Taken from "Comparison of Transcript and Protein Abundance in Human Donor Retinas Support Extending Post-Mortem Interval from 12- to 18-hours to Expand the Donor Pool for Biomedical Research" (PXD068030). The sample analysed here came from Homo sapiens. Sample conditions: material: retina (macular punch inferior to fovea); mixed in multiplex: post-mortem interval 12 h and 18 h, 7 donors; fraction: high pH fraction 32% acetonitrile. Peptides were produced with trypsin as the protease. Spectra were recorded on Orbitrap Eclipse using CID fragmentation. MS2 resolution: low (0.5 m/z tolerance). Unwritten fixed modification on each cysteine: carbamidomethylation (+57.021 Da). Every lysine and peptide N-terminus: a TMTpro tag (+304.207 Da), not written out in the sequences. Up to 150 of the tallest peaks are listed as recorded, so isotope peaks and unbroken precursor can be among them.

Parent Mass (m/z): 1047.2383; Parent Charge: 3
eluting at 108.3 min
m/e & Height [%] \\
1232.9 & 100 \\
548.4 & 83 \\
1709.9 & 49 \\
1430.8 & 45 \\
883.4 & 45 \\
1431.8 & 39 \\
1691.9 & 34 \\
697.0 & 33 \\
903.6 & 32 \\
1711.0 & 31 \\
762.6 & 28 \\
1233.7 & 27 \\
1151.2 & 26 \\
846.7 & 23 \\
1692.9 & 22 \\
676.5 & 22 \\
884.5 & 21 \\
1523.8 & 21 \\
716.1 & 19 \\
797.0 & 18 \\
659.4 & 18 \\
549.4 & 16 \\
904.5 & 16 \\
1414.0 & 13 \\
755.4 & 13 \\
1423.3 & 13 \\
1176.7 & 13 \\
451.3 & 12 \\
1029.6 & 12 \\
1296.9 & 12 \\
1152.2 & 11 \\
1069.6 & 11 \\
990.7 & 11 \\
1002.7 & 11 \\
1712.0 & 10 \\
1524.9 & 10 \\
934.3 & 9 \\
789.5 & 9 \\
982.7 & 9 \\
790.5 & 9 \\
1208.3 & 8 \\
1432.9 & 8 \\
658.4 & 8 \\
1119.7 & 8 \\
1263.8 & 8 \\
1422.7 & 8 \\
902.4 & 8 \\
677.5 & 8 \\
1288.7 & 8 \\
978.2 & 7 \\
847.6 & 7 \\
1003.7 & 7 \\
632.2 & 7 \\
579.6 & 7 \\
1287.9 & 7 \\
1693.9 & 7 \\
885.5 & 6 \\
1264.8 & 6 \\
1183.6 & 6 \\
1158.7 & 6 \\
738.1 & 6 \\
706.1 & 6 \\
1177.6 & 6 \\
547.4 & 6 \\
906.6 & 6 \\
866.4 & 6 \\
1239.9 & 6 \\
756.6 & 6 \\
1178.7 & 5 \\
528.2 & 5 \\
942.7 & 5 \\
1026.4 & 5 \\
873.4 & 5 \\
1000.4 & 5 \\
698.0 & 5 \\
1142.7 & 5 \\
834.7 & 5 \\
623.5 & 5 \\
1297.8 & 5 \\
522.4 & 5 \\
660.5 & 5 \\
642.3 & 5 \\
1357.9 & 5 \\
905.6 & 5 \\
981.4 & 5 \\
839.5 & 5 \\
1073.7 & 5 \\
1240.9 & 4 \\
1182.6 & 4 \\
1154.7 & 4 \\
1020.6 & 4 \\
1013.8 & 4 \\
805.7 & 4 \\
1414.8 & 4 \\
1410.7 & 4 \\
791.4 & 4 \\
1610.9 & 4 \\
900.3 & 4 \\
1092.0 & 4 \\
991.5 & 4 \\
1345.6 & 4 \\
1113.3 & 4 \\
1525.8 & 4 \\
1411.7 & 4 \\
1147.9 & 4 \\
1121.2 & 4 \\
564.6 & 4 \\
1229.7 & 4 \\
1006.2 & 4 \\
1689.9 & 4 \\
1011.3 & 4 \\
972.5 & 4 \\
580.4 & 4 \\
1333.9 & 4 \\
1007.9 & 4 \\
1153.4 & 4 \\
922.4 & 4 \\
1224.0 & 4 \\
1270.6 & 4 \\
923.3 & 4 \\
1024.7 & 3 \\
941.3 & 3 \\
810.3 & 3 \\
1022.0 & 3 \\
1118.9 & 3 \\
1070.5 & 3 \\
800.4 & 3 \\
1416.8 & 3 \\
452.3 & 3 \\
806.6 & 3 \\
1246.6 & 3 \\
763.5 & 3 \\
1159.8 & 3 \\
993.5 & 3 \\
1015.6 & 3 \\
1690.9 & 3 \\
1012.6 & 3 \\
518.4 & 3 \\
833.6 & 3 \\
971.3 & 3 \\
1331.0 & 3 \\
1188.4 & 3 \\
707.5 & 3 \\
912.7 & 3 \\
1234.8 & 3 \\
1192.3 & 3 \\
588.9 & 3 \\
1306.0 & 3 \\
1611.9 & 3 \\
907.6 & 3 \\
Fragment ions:
| m/z | ion |
|---|---|
| 451.3 | y1 |
| 548.4 | y2 |
| 676.5 | y3 |
| 789.5 | y4 |
| 1002.7 | y6 |
| 1073.7 | y7 |
| 1430.8 | y10 |
| 716.1 | y10++ |
| 982.7 | y15++ |
| 990.7 | b6 |
| 1176.7 | b7 |
| 1263.8 | b8 |
| 1410.7 | b9 |
| 1523.8 | b10 |
| 1610.9 | b11 |
| 1709.9 | b12 |
| 1069.6 | b16++ |
| 1232.9 | b19++ |
| 1296.9 | b20++ |
| 658.4 | y3-H2O |
| 659.4 | y3-NH3 |
| 972.5 | b6-H2O |
| 1158.7 | b7-H2O |
| 1246.6 | b8-NH3 |
| 797.0 | b11-H2O++ |
| 1691.9 | b12-H2O |
| 846.7 | b12-H2O++ |
| 903.6 | y5 or b5 |
| 660.5 | y3-NH3 iso1 |
| 677.5 | y3 iso1 |
| 991.5 | b6 iso1 |
| 1003.7 | y6 iso1 |
| 1159.8 | b7-H2O iso1 |
| 1177.6 | b7 iso1 |
| 1264.8 | b8 iso1 |
| 1411.7 | b9 iso1 |
| 1431.8 | y10 iso1 |
| 1524.9 | b10 iso1 |
| 1611.9 | b11 iso1 |
| 1692.9 | b12-H2O iso1 |
| 1711.0 | b12 iso1 |
ID: EDLQISWSFISVPEMAVNIQPK
Reliability: confident, 99%
Mods: only the fixed ones; Backbone bonds with an ion: 13 of 21; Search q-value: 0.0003; Order taken from the database: E1-S6, P13-M15, V17-N18